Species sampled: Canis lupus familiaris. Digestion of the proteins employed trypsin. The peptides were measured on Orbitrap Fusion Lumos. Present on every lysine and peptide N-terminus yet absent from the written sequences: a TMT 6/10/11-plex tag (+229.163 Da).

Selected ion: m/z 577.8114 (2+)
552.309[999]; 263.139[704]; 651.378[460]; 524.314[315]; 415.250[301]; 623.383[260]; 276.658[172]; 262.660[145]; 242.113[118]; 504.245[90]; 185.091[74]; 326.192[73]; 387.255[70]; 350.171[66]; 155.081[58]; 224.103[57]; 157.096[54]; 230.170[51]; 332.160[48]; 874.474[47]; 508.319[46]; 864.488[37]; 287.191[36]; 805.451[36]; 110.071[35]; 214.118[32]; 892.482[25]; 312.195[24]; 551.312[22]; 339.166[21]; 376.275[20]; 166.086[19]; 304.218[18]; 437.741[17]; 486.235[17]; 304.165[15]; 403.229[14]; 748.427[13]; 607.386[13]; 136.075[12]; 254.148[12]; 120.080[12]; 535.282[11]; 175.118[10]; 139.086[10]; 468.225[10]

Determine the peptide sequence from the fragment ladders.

The 2+ precursor ion, m/z 577.8114, has neutral mass 1153.608 Da.

y series | from C-terminus | start H2O + H+ (19.018):
y1 166.086: +147.068 = F
y2 263.139: +97.053 = P
y3 350.171: +87.032 = S
y5 504.245: +154.074 = a gap consistent with G + P
The whole peptide (MH+) lies 650.37 above the last y ion, matching unidentified residues

b-ion ladder, read starting at the N-terminus, from a single proton (1.007):
b1 287.191: +286.184 = G with the terminal +229.16
b2 415.250: +128.059 = Q
b3 552.309: +137.059 = H
b4 651.378: +99.069 = V
b5 748.427: +97.049 = P
b6 805.451: +57.024 = G
b7 892.482: +87.031 = S
Gap between the last b ion and the whole peptide (MH+, less water): 244.12 = a gap consistent with F + P, or L/I + M

Peptide matched to the spectrum: GQHVPGSPF, computed mass 1153.608 Da.

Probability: 0.99
Annotated peaks: {"166.09": "y1+", "263.14": "y2+", "350.17": "y3+", "504.25": "y5+", "287.19": "b1+", "415.25": "b2+", "552.31": "b3+", "651.38": "b4+", "326.19": "b4++", "748.43": "b5+", "805.45": "b6+", "403.23": "b6++", "892.48": "b7+", "332.16": "y3-H2O+", "486.24": "y5-H2O+", "535.28": "b3-NH3+", "874.47": "b7-H2O+", "437.74": "b7-H2O++", "387.26": "a2+", "524.31": "a3+", "623.38": "a4+", "864.49": "a7+", "155.08": "int PG", "157.10": "int SP-CO", "185.09": "int SP", "224.10": "int PGS-H2O", "242.11": "int PGS", "254.15": "int VPG", "339.17": "int PGSP", "110.07": "immonium H", "120.08": "immonium F", "230.17": "cleaved tag"}